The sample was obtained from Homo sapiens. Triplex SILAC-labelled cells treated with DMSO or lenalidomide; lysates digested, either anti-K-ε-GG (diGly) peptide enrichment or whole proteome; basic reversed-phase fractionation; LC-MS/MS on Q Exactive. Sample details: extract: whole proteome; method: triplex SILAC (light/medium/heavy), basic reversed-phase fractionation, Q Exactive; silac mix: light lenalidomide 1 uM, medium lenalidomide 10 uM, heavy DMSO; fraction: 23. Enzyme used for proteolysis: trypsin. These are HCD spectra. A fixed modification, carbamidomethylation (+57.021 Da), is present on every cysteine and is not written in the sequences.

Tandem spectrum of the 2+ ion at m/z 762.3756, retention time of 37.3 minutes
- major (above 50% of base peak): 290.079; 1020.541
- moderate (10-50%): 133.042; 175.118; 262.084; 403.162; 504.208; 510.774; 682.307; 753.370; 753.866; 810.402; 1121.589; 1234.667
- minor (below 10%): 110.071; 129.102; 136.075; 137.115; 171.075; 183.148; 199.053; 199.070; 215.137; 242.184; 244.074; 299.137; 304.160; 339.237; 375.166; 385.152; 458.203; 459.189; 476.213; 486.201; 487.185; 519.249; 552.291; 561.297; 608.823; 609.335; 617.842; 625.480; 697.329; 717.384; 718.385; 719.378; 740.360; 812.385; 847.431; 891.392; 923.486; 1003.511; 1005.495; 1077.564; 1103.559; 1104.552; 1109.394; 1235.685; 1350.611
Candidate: CELTPLKYNTER
How sure: high
Other contenders: none
Mass error: -5.5 ppm
Matched intensity: 87%
Cleavages seen: 9 of 11
Organism: Homo sapiens
Neutral mass: 1522.737 Da
Order not shown by the fragments: C1-E2, N9-T10
Interpreted peaks:
a1: 133.042
imm Y: 136.075
y1: 175.118
int LT: 215.137
int LK: 242.184
a2: 262.084
b2: 290.079
y2: 304.160
int PLK: 339.237
a3: 375.166
b3-H2O: 385.152
b3: 403.162
a4: 476.213
b4-H2O: 486.201
b4: 504.208
y8++: 510.774
y4: 519.249
y9-H2O++: 552.291
y9++: 561.297
y10++: 617.842
y5: 682.307
int PLKYNT: 717.384
p-H2O++: 753.370
p-NH3++: 753.866
y6: 810.402
y7: 923.486
y8-NH3: 1003.511
b8: 1005.495
y8: 1020.541
y9-NH3: 1104.552
y9: 1121.589
y10: 1234.667